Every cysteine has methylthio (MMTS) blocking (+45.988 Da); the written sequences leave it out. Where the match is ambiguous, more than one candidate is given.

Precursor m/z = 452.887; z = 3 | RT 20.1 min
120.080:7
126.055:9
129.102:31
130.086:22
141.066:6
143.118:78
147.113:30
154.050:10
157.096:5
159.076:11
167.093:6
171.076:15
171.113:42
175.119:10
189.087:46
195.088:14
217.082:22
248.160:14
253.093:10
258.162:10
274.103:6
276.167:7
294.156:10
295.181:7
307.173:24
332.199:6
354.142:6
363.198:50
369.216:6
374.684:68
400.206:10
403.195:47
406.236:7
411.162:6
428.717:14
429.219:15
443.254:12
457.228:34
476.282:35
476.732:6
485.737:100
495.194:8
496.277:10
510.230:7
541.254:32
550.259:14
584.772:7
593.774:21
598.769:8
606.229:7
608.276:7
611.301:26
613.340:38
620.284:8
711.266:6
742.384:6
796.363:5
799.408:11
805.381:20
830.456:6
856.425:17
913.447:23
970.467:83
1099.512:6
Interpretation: VASEGGGGEHISTR - 99%
Mods: none
Cleavages seen: 12 of 13
Species: Marchantia polymorpha
Measured neutral mass: 1355.639 Da
Order taken from the database: V1-A2
Peak labels: 141.066: int(AS-H2O) | 143.118: a2 | 159.076: int(AS) | 171.076: int(ST-H2O) | 171.113: b2 | 175.119: y1 | 189.087: int(ST) | 217.082: int(SE) | 274.103: int(SEG) | 276.167: y2 | 307.173: y5^2 | 363.198: y3 | 400.206: y7^2 | 428.717: y8^2 | 429.219: y8^2 iso1 | 457.228: y9^2 | 476.282: y4 | 476.732: y10-H2O^2 | 485.737: y10^2 | 550.259: y11^2 | 584.772: y12-H2O^2 | 593.774: y12^2 | 613.340: y5 | 620.284: y13-H2O^2 | 742.384: y6 | 799.408: y7 | 856.425: y8 | 913.447: y9 | 970.467: y10 | 1099.512: y11

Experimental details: The sample under study is from Marchantia polymorpha. The proteins had been digested by trypsin. The instrument in this experiment was Orbitrap Exploris 480; ions were fragmented by HCD.